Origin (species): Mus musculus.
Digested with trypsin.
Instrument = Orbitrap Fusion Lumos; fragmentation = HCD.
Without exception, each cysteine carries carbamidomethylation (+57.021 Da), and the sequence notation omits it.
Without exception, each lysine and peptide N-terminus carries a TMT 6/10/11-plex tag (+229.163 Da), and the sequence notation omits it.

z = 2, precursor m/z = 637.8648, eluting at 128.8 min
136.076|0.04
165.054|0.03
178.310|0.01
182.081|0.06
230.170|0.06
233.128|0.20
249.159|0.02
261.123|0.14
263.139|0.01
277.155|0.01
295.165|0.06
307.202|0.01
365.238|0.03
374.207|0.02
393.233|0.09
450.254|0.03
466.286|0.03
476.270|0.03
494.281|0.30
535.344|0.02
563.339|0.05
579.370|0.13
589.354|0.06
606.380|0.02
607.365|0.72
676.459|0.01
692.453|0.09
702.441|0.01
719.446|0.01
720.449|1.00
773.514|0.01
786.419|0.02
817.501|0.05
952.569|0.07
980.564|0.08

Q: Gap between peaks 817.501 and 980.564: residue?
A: The observed gap, 163.063, agrees with the residue mass of tyrosine (Y), 163.063.

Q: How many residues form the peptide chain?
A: Length: 8 residues.

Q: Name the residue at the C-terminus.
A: Y (tyrosine).

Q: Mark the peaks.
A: 136.08 imm(Y), 182.08 y_1, 230.17 tag ion, 233.13 internal PY-CO, 261.12 internal PY, 277.16 y_2-H2O, 295.17 y_2, 365.24 a_1, 374.21 internal LPY, 393.23 b_1, 466.29 a_2, 476.27 b_2-H2O, 494.28 b_2, 579.37 a_3, 589.35 b_3-H2O, 607.37 b_3, 692.45 a_4, 702.44 b_4-H2O, 720.45 b_4, 817.50 b_5, 952.57 a_6, 980.56 b_6

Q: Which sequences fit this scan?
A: YTLLPYLY
Estimated probability: 0.99
Next best: nothing close

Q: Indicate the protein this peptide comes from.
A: Sucrase-isomaltase, intestinal (Mgam, A0A571BF69), residues 691 to 698; it is shared, with other genes numbering 1.

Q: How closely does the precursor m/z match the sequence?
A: The expected m/z is 637.8653, making the error -0.8 ppm.

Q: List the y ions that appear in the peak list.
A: y1 and y2.